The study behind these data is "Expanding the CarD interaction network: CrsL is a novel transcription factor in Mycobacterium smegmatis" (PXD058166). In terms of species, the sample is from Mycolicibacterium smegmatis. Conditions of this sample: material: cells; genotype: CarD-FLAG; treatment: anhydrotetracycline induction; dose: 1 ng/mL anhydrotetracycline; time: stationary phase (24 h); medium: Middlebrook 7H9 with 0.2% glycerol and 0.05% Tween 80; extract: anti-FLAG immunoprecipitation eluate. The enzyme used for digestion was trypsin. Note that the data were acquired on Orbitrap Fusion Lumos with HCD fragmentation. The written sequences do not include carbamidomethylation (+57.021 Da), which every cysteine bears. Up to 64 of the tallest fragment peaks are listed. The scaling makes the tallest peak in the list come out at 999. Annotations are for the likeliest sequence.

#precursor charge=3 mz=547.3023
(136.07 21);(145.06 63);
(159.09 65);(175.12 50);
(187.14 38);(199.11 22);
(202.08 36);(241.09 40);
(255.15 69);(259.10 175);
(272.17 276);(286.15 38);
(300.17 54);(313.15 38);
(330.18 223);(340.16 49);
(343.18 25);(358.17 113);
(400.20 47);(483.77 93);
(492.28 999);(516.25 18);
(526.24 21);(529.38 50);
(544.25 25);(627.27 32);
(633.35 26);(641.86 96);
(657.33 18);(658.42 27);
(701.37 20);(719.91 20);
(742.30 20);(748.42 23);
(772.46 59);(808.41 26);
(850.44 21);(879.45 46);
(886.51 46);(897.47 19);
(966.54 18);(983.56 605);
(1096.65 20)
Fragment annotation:
145.06,b2+
159.09,imm(W)
175.12,y1+
202.08,b3+
241.09,b4-H2O+
259.10,b4+
272.17,internal WI-CO
286.15,internal VW
300.17,internal WI
330.18,a5+
340.16,b5-H2O+
343.18,internal GVW
358.17,b5+
400.20,internal GGVW
483.77,y8-NH3++
492.28,y8++
516.25,a6+
526.24,b6-H2O+
529.38,y4+
544.25,b6+
633.35,y10-NH3++
641.86,y10++
657.33,b7+
658.42,y5+
719.91,y12++
748.42,y13++
772.46,y6+
886.51,y7+
966.54,y8-NH3+
983.56,y8+
1096.65,y9+
Proposed peptides:
* SGGGVWIPNNEILKR [very strong, 99%]
Molecular formula: C73H118N22O21 | Theoretical neutral mass: 1638.8842 Da | Precursor mass error: +0.5 ppm | Matched intensity: 90% | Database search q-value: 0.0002 | Protein: 3-oxosteroid 1-dehydrogenase (ksdD, A0R4S9) | Taxon: Mycolicibacterium smegmatis | Observed mass: 1638.885 Da